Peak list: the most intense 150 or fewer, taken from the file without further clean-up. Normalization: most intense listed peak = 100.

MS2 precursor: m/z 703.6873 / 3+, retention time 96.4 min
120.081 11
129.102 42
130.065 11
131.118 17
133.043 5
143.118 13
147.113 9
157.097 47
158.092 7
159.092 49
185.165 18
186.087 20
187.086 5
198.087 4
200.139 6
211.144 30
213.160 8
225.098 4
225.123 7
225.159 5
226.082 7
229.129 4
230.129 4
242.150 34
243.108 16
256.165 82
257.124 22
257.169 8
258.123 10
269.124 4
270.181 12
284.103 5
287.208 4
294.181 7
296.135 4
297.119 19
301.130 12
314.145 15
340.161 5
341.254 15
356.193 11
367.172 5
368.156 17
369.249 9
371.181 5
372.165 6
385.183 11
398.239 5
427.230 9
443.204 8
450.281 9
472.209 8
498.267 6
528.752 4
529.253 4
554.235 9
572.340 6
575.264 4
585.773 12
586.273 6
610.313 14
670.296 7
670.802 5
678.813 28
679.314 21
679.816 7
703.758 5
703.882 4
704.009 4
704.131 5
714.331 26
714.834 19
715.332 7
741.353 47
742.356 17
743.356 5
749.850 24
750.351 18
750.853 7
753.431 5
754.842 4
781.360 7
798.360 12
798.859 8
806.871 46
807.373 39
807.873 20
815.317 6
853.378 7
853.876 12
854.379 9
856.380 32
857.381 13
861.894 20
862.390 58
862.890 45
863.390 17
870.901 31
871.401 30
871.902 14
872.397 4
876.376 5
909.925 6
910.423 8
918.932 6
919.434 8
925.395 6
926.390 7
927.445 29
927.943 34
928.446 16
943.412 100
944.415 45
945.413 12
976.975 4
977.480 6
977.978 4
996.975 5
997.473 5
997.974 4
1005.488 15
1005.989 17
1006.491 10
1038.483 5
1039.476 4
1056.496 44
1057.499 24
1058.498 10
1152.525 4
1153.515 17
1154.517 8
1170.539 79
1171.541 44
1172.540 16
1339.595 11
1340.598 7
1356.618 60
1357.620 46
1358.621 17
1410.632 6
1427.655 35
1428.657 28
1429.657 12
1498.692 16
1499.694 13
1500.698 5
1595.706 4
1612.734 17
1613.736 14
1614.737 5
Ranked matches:
  VGVLQNAAWNLSDMC(cam)RFK: firm
PTMs: carbamidomethylation on C15 | Formula: C92H145N27O26S2 | Monoisotopic mass: 2108.0296 Da | Mass error: +5.0 ppm | Bonds covered: 17 of 17 | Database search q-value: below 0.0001 | Taxon: Trichoplusia ni | Order not shown by the fragments: none
Peak identities: 147.113 [y1] | 294.181 [y2] | 450.281 [y3] | 610.313 [y4] | 741.353 [y5] | 371.181 [y5++] | 856.380 [y6] | 943.412 [y7] | 472.209 [y7++] | 1056.496 [y8] | 528.752 [y8++] | 1170.539 [y9] | 585.773 [y9++] | 1356.618 [y10] | 678.813 [y10++] | 1427.655 [y11] | 714.331 [y11++] | 1498.692 [y12] | 749.850 [y12++] | 1612.734 [y13] | 806.871 [y13++] | 870.901 [y14++] | 927.445 [y15++] | 976.975 [y16++] | 1005.488 [y17++] | 157.097 [b2] | 256.165 [b3] | 369.249 [b4] | 753.431 [b8] | 925.395 [y7-H2O] | 926.390 [y7-NH3] | 1038.483 [y8-H2O] | 1152.525 [y9-H2O] | 1153.515 [y9-NH3] | 1339.595 [y10-NH3] | 670.296 [y10-NH3++] | 1410.632 [y11-NH3] | 1595.706 [y13-NH3] | 798.360 [y13-NH3++] | 861.894 [y14-H2O++] | 862.390 [y14-NH3++] | 918.932 [y15-NH3++] | 996.975 [y17-NH3++] | 129.102 [a2] | 341.254 [a4] | 158.092 [NA-CO internal] | 185.165 [VL-CO internal] | 186.087 [NA internal] | 213.160 [VL internal] | 230.129 [AW-CO internal] | 242.150 [LQ internal] | 243.108 [QN internal] | 257.124 [NAA internal] | 258.123 [AW internal] | 270.181 [GVL internal] | 301.130 [WN internal] | 314.145 [QNA internal] | 356.193 [LQN internal] | 372.165 [AWN internal] | 385.183 [QNAA internal] | 398.239 [GVLQ internal] | 427.230 [LQNA internal] | 443.204 [NAAW internal] | 120.081 [immonium F] | 133.043 [immonium C(cam)] | 159.092 [immonium W] | 257.169 [b3 isotope] | 529.253 [y8++ isotope] | 586.273 [y9++ isotope] | 670.802 [y10-NH3++ isotope] | 679.314 [y10++ isotope] | 679.816 [y10++ 2nd isotope] | 714.834 [y11++ isotope] | 715.332 [y11++ 2nd isotope] | 742.356 [y5 isotope] | 743.356 [y5 2nd isotope] | 750.351 [y12++ isotope] | 750.853 [y12++ 2nd isotope] | 798.859 [y13-NH3++ isotope] | 807.373 [y13++ isotope] | 807.873 [y13++ 2nd isotope] | 857.381 [y6 isotope] | 862.890 [y14-NH3++ isotope] | 863.390 [y14-NH3++ 2nd isotope] | 871.401 [y14++ isotope] | 871.902 [y14++ 2nd isotope] | 872.397 [y14++ 3rd isotope] | 919.434 [y15-NH3++ isotope] | 927.943 [y15++ isotope] | 928.446 [y15++ 2nd isotope] | 944.415 [y7 isotope] | 945.413 [y7 2nd isotope] | 977.480 [y16++ isotope] | 977.978 [y16++ 2nd isotope] | 997.473 [y17-NH3++ isotope] | 997.974 [y17-NH3++ 2nd isotope] | 1005.989 [y17++ isotope] | 1006.491 [y17++ 2nd isotope] | 1057.499 [y8 isotope] | 1058.498 [y8 2nd isotope] | 1154.517 [y9-NH3 isotope] | 1171.541 [y9 isotope] | 1172.540 [y9 2nd isotope] | 1340.598 [y10-NH3 isotope] | 1357.620 [y10 isotope] | 1358.621 [y10 2nd isotope] | 1428.657 [y11 isotope] | 1429.657 [y11 2nd isotope] | 1499.694 [y12 isotope] | 1500.698 [y12 2nd isotope] | 1613.736 [y13 isotope] | 1614.737 [y13 2nd isotope]

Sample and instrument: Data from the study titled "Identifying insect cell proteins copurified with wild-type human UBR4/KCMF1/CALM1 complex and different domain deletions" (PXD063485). Biological source: Trichoplusia ni. Recorded for this sample: strain: High Five cells; material: purified recombinant human UBR4/KCMF1/CALM1 complex with copurified insect proteins; extract: HisTrap affinity and size-exclusion purification. Proteins were digested with trypsin. Spectra from Orbitrap Exploris 480, fragmentation method HCD.